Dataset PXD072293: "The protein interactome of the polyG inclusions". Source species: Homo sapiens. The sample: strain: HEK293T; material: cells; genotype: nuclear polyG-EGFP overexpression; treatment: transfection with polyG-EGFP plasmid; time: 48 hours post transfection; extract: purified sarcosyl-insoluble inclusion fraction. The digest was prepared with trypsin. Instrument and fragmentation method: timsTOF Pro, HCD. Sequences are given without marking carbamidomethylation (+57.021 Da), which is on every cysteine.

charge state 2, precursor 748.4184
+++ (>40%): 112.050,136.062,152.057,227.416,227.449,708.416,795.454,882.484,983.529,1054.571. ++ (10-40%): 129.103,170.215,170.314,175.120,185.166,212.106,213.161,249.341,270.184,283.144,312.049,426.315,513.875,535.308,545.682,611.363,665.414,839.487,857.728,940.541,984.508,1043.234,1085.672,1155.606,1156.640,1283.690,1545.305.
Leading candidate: LVGATATSSPPPK[Carbamyl]AR, high
PTMs: carbamylation on K13 | Chemical formula: C64H110N20O21 | Calculated monoisotopic mass: 1494.8154 Da | Precursor error: +4.5 ppm | Share of listed intensity explained: 41% | Bonds covered: 10 of 14 | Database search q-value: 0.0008 | Taxon: Homo sapiens | Measured neutral mass: 1494.822 Da
Assignments: [(175.120, "y1"), (185.166, "a2"), (213.161, "b2"), (270.184, "b3"), (611.363, "y5"), (708.416, "y6"), (795.454, "y7"), (882.484, "y8"), (983.529, "y9"), (1054.571, "y10"), (1155.606, "y11"), (1283.690, "y13")]